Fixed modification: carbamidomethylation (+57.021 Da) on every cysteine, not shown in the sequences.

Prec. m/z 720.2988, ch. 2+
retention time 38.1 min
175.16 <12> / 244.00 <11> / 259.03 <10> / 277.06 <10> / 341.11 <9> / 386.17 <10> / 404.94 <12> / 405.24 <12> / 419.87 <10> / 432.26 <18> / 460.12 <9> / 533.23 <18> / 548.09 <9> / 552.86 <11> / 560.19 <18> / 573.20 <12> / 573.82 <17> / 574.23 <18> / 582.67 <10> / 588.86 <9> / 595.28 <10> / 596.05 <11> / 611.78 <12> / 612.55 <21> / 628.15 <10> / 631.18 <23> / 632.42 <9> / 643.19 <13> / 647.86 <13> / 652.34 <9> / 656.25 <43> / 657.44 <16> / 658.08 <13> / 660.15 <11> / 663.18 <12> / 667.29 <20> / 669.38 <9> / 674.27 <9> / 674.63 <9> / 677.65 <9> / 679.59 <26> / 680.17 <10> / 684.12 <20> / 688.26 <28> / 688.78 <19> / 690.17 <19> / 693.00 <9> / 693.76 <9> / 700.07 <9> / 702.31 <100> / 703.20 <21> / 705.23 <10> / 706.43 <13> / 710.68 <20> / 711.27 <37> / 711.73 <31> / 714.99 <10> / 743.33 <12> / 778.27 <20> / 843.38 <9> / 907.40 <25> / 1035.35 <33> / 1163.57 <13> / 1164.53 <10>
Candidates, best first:
1) M(+15.99)EQQEM(+15.99)AQQER 99%
Chemical formula: C54H90N18O24S2
Calculated mass: 1438.5817 Da
Precursor error: +0.9 ppm
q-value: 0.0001
Protein's organism: Mus musculus
Neutral mass: 1438.583 Da
Order not shown by the fragments: M1-E2, Q9-E10
Marked peaks:
m/z 711.27: prec-H2O++
m/z 1035.35: y8
m/z 907.40: y7
m/z 631.18: y5
m/z 778.27: y6
m/z 432.26: y3
m/z 560.19: y4
m/z 533.23: b4
m/z 1163.57: y9
m/z 175.16: y1
m/z 405.24: b3
m/z 1164.53: y9 isotope
m/z 277.06: b2
m/z 259.03: b2-H2O

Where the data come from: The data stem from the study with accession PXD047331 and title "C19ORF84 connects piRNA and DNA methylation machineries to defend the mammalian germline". This one is from Mus musculus. The proteins had been digested by trypsin. Instrument = Orbitrap Fusion Lumos; fragmentation = HCD. Fragment masses are of low resolution, good to about 0.5 m/z.